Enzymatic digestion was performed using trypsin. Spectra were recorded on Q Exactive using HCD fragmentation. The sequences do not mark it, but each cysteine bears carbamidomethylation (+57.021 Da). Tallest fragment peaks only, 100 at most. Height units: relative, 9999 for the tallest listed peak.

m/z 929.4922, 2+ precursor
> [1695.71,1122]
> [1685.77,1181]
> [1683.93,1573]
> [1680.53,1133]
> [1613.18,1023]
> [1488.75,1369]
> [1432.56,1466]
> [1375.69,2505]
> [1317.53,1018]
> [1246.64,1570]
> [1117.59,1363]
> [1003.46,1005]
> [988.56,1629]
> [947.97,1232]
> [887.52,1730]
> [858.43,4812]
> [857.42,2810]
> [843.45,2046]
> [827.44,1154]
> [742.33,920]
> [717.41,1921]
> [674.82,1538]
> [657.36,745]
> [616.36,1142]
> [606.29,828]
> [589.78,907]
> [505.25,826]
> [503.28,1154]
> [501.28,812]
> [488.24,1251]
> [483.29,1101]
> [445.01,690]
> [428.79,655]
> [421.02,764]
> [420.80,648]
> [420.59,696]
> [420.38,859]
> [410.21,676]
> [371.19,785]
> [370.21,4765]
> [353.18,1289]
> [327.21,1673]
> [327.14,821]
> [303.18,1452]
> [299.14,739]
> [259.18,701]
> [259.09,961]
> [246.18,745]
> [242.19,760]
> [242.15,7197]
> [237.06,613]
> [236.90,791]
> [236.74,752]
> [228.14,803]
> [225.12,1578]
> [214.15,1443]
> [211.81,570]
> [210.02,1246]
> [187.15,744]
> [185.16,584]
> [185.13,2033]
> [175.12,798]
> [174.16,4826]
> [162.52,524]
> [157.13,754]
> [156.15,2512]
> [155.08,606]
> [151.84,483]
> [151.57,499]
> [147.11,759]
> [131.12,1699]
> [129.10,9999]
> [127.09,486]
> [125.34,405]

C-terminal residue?
Lysine, written K.

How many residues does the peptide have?
Residue count: 16.

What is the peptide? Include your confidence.
LQQIEEETGLTIEQVK, 0.99

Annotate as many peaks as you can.
129.10 -> y(1)-H2O, 147.11 -> y(1), 214.15 -> a(2), 225.12 -> b(2)-NH3, 242.15 -> b(2), 246.18 -> y(2), 353.18 -> b(3)-NH3, 370.21 -> b(3), 371.19 -> int(QIE), 483.29 -> b(4), 503.28 -> y(4), 616.36 -> y(5), 717.41 -> y(6), 887.52 -> y(8), 988.56 -> y(9), 1117.59 -> y(10), 1246.64 -> y(11), 1375.69 -> y(12), 1488.75 -> y(13)

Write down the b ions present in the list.
b2, b3 and b4.

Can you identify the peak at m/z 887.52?
The signal at m/z 887.52 is annotated y(8): the last 8 residues (GLTIEQVK), charge 1+.

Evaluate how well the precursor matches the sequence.
The calculated value is m/z 929.4938, and the resulting error is -1.8 ppm.

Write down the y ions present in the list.
y1, y2, y4, y5, y6, y8, y9, y10, y11, y12 and y13.